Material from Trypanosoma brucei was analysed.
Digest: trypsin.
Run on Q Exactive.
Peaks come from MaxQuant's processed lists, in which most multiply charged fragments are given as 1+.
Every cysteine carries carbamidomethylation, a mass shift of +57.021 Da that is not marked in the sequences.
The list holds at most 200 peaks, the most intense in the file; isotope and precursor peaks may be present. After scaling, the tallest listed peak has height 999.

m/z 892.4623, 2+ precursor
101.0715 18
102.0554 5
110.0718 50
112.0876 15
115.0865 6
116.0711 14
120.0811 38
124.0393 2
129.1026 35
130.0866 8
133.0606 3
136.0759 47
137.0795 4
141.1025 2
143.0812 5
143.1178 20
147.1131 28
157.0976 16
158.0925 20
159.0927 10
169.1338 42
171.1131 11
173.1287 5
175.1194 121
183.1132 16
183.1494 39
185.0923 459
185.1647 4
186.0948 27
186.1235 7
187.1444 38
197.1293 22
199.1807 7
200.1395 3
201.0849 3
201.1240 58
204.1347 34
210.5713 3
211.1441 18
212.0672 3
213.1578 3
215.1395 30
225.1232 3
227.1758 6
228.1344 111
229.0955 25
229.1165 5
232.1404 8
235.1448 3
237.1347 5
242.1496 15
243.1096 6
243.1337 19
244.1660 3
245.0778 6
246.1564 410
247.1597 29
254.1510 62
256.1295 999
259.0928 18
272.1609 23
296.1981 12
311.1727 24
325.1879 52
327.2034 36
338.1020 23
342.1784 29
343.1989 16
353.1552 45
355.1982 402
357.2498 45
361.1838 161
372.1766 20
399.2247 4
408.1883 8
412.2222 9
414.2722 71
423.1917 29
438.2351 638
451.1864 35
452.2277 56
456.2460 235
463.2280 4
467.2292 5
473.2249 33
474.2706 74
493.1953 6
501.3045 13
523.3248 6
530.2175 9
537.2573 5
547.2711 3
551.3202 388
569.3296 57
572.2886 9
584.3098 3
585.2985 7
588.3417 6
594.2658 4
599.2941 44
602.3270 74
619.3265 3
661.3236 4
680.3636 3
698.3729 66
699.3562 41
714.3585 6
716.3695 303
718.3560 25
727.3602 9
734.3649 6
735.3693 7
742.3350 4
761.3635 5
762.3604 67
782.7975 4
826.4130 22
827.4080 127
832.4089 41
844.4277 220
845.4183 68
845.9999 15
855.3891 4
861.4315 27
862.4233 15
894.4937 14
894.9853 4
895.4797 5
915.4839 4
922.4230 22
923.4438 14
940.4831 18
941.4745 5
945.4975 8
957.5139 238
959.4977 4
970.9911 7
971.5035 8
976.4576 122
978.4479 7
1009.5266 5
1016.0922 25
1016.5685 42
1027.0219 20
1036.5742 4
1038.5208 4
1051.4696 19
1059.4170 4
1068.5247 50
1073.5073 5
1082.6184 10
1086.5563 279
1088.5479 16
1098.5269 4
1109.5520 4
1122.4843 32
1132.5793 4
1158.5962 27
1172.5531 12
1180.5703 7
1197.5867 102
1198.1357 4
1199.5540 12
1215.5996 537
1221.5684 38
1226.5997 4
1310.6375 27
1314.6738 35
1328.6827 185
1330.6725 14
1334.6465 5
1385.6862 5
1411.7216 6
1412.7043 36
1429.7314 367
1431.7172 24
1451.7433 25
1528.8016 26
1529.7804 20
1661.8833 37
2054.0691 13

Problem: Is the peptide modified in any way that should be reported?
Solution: Yes, the peptide bears acetylation on the N-terminus.

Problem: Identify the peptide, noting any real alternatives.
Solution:
1. [Acetyl]-AAAVTIEELQNQLDAR [99%]

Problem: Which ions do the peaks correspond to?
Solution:
m/z 256.1295: b3
m/z 438.2351: b5-18
m/z 1215.5996: y10
m/z 185.0923: b2
m/z 246.1564: y2
m/z 355.1982: b4
m/z 551.3202: b6-18
m/z 1429.7314: y12
m/z 716.3695: y6
m/z 1086.5563: y9
m/z 957.5139: y8
m/z 456.2460: b5
m/z 844.4277: y7
m/z 1328.6827: y11
m/z 361.1838: y3
m/z 827.4080: b8
m/z 175.1194: y1
m/z 228.1344: a3
m/z 1197.5867: y10-18
m/z 474.2706: y4
m/z 602.3270: y5
m/z 698.3729: b7
m/z 254.1510: int. AVT-18
m/z 201.1240: int. VT
m/z 569.3296: b6
m/z 599.2941: y10-18^2
m/z 187.1444: int. TI-28
m/z 1412.7043: y12-17
m/z 327.2034: a4
m/z 473.2249: int. TIEE
m/z 215.1395: int. TI
m/z 247.1597: y2 iso1
m/z 186.0948: b2 iso1
m/z 1528.8016: y13
m/z 272.1609: int. AVT
m/z 197.1293: int. TI-18
m/z 826.4130: y7-18
m/z 158.0925: y1-17
m/z 372.1766: int. IEE
m/z 143.1178: int. AV-28
m/z 243.1337: int. IE
m/z 259.0928: int. EE
m/z 101.0715: imm. Q
m/z 343.1989: int. AAVT
m/z 183.1132: int. VT-18
m/z 157.0976: a2
m/z 242.1496: int. LQ
m/z 112.0876: imm. R-17
m/z 171.1131: int. AV
m/z 585.2985: y5-17
m/z 1411.7216: y12-18
m/z 243.1096: int. QN
m/z 115.0865: int. AA-28
m/z 102.0554: imm. E
m/z 173.1287: int. VT-28
m/z 143.0812: int. AA
m/z 229.1165: int. LD
m/z 680.3636: b7-18
m/z 225.1232: int. IE-18